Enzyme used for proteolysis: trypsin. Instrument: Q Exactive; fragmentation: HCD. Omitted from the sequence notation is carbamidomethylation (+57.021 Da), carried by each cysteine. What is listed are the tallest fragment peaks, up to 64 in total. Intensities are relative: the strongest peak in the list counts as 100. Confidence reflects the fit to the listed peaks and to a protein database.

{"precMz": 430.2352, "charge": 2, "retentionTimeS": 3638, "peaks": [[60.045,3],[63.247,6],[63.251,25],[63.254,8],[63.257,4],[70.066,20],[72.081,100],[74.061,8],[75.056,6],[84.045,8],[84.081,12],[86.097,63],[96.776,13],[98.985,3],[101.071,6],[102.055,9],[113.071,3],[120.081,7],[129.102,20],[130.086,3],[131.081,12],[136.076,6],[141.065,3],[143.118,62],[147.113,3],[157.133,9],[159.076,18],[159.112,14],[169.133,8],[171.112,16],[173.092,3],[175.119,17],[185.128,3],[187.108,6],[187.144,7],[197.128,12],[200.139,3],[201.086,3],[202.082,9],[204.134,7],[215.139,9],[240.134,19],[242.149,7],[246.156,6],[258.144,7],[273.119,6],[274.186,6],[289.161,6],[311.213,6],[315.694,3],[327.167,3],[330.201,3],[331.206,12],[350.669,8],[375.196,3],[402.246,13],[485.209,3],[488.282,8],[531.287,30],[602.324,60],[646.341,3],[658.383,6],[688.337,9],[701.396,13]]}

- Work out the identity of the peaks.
  y1 +R	175.12
y2 +N	289.16
y3 +I	402.25
y4 +E	531.29
y5 +A	602.32
y6 +V	701.40
b2 +AS	159.08
b3 +V	258.14
b2-H2O	141.07
b3-H2O	240.13
a2	131.08
int(VA-CO)	143.12
int(SV-CO)	159.11
int(VA)	171.11
int(AE-CO)	173.09
int(SV)	187.11
int(AE)	201.09
Imm-S	60.05
Imm-V	72.08
Imm-E-H2O	84.05
Imm-L/I	86.10
Imm-E	102.06

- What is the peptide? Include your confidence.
  ASVAEINR
Conf.: very high

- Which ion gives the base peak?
  Peak m/z 72.081 -> Imm-V: the immonium ion of valine.

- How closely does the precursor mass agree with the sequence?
  The theoretical value, m/z 430.2352, yields a relative error of -0.1 ppm.

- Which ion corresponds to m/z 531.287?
  mz=531.287; ion=y4; description=the last 4 residues (EINR), charge 1+

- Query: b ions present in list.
  b2 and b3.